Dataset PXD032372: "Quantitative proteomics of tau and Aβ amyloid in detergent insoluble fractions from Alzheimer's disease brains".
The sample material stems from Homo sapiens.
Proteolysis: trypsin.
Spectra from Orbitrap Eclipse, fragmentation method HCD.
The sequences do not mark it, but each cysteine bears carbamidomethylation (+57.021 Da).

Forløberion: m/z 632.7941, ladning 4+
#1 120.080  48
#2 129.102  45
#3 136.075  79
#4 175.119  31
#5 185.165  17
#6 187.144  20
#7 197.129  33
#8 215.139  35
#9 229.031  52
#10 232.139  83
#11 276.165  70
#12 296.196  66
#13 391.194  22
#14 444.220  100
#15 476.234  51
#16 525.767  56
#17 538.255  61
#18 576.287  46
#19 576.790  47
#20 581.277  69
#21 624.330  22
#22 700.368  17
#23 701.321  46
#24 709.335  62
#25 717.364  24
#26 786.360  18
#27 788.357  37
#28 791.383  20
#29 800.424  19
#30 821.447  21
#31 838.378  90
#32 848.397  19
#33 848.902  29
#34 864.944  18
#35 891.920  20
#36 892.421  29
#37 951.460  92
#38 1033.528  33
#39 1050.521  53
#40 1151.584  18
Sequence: QKAEFIPHLESEDDTSYFDTR (prob. 90%)
Monoisotopic mass: 2527.1503 Da
Mass error: -1.2 ppm
Intensity explained: 24%
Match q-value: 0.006
Species: Homo sapiens
Observed mass: 2527.147 Da
Peak annotations: b2-H2O++ = 120.080, immonium Y = 136.075, y1 = 175.119, y2 = 276.165, y3 = 391.194, y4 = 538.255, b6-NH3 = 700.368, y5 = 701.321, y6 = 788.357